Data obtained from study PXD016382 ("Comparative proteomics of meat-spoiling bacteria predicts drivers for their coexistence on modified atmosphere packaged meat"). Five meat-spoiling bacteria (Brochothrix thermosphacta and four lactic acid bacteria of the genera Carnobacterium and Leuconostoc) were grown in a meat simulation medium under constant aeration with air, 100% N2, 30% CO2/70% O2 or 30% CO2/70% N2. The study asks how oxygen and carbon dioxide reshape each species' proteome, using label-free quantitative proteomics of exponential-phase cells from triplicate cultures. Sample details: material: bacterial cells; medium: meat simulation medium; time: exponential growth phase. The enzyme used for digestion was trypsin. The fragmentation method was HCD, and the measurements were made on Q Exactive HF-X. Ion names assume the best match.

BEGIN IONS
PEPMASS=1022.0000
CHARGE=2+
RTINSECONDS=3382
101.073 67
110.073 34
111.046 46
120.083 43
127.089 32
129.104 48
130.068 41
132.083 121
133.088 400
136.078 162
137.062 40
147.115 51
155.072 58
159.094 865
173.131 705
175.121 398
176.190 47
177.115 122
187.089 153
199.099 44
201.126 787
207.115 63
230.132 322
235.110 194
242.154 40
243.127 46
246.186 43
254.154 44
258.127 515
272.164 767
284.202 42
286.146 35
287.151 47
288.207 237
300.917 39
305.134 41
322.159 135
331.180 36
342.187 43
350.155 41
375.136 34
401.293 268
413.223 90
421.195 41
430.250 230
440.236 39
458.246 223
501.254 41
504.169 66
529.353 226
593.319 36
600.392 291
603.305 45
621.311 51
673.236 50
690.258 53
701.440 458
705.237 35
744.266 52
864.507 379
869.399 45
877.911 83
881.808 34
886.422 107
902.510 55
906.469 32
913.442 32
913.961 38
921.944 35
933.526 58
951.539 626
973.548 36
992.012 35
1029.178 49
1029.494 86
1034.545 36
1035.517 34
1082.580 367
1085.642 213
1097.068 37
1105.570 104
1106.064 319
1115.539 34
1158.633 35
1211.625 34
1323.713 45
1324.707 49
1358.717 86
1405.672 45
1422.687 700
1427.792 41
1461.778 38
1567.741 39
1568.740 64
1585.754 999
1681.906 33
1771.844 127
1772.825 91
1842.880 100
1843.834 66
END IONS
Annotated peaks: 175.12 is y1 | 288.21 is y2 | 401.29 is y3 | 529.35 is y4 | 600.39 is y5 | 701.44 is y6 | 864.51 is y7 | 951.54 is y8 | 1082.58 is y9 | 1211.63 is y10 | 1422.69 is y12 | 1585.75 is y13 | 1771.84 is y14 | 886.42 is y14^2 | 1842.88 is y15 | 921.94 is y15^2 | 201.13 is b2 | 272.16 is b3 | 458.25 is b4 | 621.31 is b5 | 933.53 is y8-H2O | 1405.67 is y12-NH3 | 1567.74 is y13-H2O | 1568.74 is y13-NH3 | 877.91 is y14-NH3^2 | 254.15 is b3-H2O | 440.24 is b4-H2O | 603.31 is b5-H2O | 173.13 is a2 | 430.25 is a4 | 593.32 is a5 | 230.13 is AW-CO internal | 242.15 is QL internal | 258.13 is AW internal | 322.16 is WY-CO internal | 350.16 is WY internal | 375.14 is YD[Dehydrated]N internal | 421.20 is AWY internal | 101.07 is imm Q | 136.08 is imm Y | 159.09 is imm W
Possible identities:
* TVAWYD[Dehydrated]NEMSYTAQLIR (high, 85%)
Mods: dehydration on D6 | Mass error: +14.0 ppm | Bond coverage: 14 of 16 | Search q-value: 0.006 | From protein: Glyceraldehyde-3-phosphate dehydrogenase (gap, A0A2R7ZY66) | Residues: 309-325 | Species: Carnobacterium divergens | Neutral mass: 2041.985 Da | Stretches of unproven order: T1-V2, D6-N7